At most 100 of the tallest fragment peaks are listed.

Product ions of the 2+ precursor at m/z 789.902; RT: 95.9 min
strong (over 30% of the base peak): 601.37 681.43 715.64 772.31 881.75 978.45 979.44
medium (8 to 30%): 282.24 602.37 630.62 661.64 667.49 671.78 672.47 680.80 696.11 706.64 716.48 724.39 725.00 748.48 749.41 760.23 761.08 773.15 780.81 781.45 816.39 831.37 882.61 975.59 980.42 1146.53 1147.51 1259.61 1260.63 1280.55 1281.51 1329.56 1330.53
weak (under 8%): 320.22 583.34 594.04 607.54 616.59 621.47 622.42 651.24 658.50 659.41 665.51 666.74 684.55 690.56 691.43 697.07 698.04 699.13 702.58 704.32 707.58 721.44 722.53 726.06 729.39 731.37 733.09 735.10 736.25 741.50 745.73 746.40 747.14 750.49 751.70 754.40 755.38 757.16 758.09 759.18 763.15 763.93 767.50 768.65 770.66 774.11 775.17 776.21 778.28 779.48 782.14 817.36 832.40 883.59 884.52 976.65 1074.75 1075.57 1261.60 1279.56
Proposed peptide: SC[Carbamidomethyl]EQVRAFPALTSL
Assignment confidence: 99%
Runners-up: nothing close
PTMs: carbamidomethylation on C2
Bond coverage: 9 of 13
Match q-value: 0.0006
Protein match: Monocyte differentiation antigen CD14 (CD14, P08571)
Neutral mass: 1577.789 Da
Order not fixed by the main ion series: S1-Q4, P9-A10
Peak assignments: y3 (320.22); y6-H2O (583.34); y6 (601.37); y6 13C (602.37); b12++ (680.80); b13++ (724.39); y7 (748.48); b6 (760.23); precursor-H2O++ (780.81); b7 (831.37); b7 13C (832.40); y9 (975.59); y9 13C (976.65); b8 (978.45); b8 13C (979.44); y10 (1074.75); b10 (1146.53); b10 13C (1147.51); b11 (1259.61); b11 13C (1260.63)

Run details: In terms of species, the sample is from Homo sapiens. Digestion enzyme: chymotrypsin. Fragment ions were generated by CID. The fragment scans are low resolution (about ±0.5 m/z).